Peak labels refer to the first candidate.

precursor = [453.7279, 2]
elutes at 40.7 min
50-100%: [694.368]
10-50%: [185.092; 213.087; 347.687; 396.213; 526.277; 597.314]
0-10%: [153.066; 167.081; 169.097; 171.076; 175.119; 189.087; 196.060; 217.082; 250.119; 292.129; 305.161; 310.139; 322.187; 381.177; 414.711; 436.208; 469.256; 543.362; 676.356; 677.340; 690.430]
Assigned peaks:
ion	m/z
y1 +R	175.119
y2 +F	322.187
y3 +F	469.256
y4 +G	526.277
y5 +A	597.314
y6 +P	694.368
y6 2+	347.687
y7 2+ +P	396.213
b2 +DP	213.087
b3 +P	310.139
b4 +A	381.177
y2-NH3	305.161
y6-NH3	677.340
b3-H2O	292.129
a2	185.092
internal-PA	169.097
First choice: DPPAGFFR (almost certain)
Calculated mass: 905.4396 Da
Mass error: +1.9 ppm
Share of listed intensity explained: 86%
Backbone bonds with an ion: 7 of 7
Taxon: Toxoplasma gondii
Observed mass: 905.441 Da
Stretches of unproven order: none

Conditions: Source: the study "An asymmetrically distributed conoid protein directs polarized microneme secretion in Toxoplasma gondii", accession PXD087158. Organism: Toxoplasma gondii ME49. Sample details: extract: streptavidin enrichment of biotinylated proteins, in-gel tryptic digest. The digestion used trypsin.